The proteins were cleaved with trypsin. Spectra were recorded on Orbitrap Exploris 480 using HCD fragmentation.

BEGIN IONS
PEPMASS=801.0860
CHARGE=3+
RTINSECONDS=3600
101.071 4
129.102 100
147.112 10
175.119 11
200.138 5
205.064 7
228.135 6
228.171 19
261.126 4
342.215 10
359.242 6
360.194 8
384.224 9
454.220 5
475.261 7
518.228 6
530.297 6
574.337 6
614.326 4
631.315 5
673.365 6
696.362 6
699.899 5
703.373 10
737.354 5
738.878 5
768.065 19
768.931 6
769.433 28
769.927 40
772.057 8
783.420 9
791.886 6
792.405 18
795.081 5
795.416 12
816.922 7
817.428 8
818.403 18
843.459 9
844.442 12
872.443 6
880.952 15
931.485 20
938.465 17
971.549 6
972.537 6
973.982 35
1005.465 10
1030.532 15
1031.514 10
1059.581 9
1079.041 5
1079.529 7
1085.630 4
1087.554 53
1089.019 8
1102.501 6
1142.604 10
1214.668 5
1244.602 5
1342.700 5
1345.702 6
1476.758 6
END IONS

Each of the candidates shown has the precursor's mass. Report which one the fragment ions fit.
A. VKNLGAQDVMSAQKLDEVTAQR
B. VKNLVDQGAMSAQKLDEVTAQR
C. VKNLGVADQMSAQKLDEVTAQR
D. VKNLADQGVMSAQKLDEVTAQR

Option: D; peptide: VKNLADQGVMSAQKLDEVTAQR.

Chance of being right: 99%
Fragment matches: Imm-Q 101.071 | y1 175.119 | internal NL-CO 200.138 | internal NL 228.135 | b2 228.171 | b3 342.215 | y4 475.261 | y9++ 530.297 | y5 574.337 | y12++ 673.365 | y6 703.373 | y13++ 738.878 | y21+++ 768.065 | b7 769.433 | b15-H2O++ 783.420 | precursor-H2O+++ 795.081 | precursor-NH3+++ 795.416 | y15++ 816.922 | y15++ isotope 817.428 | y7 818.403 | y16-NH3++ 872.443 | y16++ 880.952 | y8 931.485 | y17++ 938.465 | y18++ 973.982 | y19++ 1030.532 | y9 1059.581 | y20-NH3++ 1079.041 | y20++ 1087.554 | y21-H2O++ 1142.604 | b13 1342.700 | y12 1345.702 | y13 1476.758